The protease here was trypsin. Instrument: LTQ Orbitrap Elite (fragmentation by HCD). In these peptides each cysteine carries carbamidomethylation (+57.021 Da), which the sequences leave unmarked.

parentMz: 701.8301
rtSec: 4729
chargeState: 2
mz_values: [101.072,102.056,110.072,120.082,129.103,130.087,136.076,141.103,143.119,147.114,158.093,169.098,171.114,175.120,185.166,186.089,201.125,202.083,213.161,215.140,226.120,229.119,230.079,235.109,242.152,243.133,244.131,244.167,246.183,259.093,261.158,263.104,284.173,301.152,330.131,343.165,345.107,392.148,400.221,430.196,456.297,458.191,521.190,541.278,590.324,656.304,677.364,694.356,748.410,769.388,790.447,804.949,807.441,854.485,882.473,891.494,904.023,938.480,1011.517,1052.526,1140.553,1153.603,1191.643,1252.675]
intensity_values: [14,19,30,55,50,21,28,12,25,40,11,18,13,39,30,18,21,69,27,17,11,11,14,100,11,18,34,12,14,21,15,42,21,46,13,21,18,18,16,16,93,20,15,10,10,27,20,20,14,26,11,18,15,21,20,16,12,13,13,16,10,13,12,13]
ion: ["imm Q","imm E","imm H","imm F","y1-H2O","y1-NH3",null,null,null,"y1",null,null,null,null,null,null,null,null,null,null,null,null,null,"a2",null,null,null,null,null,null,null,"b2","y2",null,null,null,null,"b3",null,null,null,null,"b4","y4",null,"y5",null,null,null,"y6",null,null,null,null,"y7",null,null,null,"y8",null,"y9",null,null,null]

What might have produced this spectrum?
DFEELIDEQHK
Chance of being right: 99%
Lower-ranked matches: none close

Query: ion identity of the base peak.
The ion observed at m/z 235.109 is a2. It represents the first 2 residues (DF), charge 1+, minus CO.

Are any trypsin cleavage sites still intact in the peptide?
Zero missed sites.

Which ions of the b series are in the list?
b2, b3 and b4.

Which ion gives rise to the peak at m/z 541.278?
The ion observed at m/z 541.278 is y4. It represents the last 4 residues (EQHK), charge 1+.